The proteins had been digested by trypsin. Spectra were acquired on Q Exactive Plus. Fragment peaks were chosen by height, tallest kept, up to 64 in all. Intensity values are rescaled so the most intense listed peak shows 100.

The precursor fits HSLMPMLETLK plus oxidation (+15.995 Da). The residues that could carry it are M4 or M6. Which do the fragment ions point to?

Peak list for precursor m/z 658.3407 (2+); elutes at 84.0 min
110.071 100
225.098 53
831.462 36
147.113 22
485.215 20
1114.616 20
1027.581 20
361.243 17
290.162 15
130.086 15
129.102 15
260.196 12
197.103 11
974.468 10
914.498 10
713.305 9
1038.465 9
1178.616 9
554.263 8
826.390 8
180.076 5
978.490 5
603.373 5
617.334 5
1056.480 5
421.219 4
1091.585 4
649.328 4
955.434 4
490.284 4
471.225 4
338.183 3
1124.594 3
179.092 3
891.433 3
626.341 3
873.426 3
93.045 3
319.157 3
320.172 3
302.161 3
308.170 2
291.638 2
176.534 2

b5++ at 291.638, b4+ at 485.215 and y7+ at 831.462 will fit M4 but will not fit M6. It sits on M4: HSLM[+15.9949]PMLETLK.

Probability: 99%
Identified fragments:
110.071 → H immonium
225.098 → b2+
831.462 → y7+
147.113 → y1+
485.215 → b4+
1114.616 → y10-CH4SO+
1027.581 → y9-CH4SO+
361.243 → y3+
130.086 → y1-NH3+
129.102 → y1-H2O+
260.196 → y2+
197.103 → a2+
914.498 → y8-CH4SO+
713.305 → b6+
1038.465 → b9-H2O+
1178.616 → y10+
826.390 → b7+
978.490 → y8+
603.373 → y5+
1056.480 → b9+
421.219 → b4-CH4SO+
1091.585 → y9+
649.328 → precursor-H2O++
955.434 → b8+
490.284 → y4+
471.225 → int PMLE
338.183 → b3+
891.433 → b8-CH4SO+
626.341 → precursor-CH4SO++
320.172 → b3-H2O+
291.638 → b5++